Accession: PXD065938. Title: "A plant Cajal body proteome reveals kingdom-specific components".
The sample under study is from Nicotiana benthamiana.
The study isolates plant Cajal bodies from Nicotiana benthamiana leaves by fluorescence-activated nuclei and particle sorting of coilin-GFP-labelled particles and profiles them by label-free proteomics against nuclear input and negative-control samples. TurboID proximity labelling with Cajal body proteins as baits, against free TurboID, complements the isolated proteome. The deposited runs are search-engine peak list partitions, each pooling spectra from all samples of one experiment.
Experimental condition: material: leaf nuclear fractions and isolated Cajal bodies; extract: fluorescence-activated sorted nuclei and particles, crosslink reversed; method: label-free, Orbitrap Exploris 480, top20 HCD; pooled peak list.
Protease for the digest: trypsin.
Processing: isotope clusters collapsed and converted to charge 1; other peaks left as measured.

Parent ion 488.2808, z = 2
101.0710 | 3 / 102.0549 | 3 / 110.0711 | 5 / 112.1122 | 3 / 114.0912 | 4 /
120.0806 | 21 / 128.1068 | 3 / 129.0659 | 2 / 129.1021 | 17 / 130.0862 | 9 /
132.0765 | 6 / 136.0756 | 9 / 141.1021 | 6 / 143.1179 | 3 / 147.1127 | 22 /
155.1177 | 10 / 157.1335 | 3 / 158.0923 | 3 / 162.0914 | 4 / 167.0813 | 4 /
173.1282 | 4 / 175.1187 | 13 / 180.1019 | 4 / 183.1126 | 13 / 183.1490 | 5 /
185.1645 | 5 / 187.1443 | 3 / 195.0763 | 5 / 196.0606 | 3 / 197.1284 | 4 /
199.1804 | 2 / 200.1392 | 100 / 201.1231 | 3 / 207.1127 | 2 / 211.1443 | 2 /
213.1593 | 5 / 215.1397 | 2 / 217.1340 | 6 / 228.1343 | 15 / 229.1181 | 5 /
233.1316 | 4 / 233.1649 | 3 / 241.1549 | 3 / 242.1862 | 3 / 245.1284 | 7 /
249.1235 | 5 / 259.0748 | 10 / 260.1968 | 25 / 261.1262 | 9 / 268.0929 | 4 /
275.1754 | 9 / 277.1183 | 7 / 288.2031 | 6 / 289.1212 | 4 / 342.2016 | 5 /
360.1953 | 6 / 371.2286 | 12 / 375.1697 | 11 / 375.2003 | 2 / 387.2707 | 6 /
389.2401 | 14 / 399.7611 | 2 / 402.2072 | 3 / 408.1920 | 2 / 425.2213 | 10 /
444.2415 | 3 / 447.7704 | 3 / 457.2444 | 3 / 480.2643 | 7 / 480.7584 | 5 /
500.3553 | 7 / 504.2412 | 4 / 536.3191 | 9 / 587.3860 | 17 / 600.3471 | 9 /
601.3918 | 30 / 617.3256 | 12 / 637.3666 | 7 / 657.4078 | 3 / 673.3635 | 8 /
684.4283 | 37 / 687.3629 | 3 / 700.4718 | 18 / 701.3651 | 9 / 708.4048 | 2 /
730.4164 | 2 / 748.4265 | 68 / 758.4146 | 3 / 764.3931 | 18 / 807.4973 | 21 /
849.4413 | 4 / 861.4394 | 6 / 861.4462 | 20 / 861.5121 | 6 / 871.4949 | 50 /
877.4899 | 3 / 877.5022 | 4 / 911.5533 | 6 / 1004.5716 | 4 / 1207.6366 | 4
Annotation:
102.0549  immonium E
129.1021  y1-H2O
130.0862  y1-NH3
147.1127  y1
200.1392  a2
228.1343  b2
242.1862  y2-H2O
260.1968  y2
342.2016  LVE internal
360.1953  M[+15.9949]LV internal
371.2286  y3-H2O
375.1697  b3
389.2401  y3
601.3918  y5
684.4283  y6-CH4SO
730.4164  y6-H2O
748.4265  y6
861.5121  y7
Top candidate: NIM[+15.9949]LVELK (prob. 99%)
Modifications: oxidation on M3
Formula: C43H78N10O13S
Order not shown by the fragments: L4-V5